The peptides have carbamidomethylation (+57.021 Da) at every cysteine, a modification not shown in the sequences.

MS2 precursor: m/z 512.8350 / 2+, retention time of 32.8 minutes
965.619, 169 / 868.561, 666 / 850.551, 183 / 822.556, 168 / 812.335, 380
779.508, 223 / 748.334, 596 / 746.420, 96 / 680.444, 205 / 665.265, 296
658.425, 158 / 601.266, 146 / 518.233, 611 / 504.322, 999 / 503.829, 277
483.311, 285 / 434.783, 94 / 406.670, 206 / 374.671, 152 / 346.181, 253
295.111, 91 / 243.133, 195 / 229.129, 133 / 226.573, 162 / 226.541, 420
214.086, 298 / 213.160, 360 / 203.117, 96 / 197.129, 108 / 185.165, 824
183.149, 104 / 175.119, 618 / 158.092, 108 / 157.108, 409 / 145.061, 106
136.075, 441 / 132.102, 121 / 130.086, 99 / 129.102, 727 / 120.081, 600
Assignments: 175.119 = y1, 658.425 = y6, 868.561 = y8, 434.783 = y8++, 680.444 = b6, 779.508 = b7, 850.551 = b8, 157.108 = y1-H2O, 158.092 = y1-NH3, 229.129 = y2-NH3, 822.556 = a8, 503.829 = p-H2O++, 504.322 = p-NH3++
Putative IDs:
- RPIITVVAR, probability 0.50
- RPLITVVAR, probability 0.50
The sequence fits with Ile and with Leu.
Neutral mass: 1023.655 Da

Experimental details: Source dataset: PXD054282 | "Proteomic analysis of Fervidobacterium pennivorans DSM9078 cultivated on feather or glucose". Sample source (organism): Fervidobacterium pennivorans DSM 9078. Experimental condition: strain: DSM 9078; genome: CP003260. The protein sample was treated with trypsin for digestion. The mass spectrometer used for acquisition was Orbitrap Exploris 480.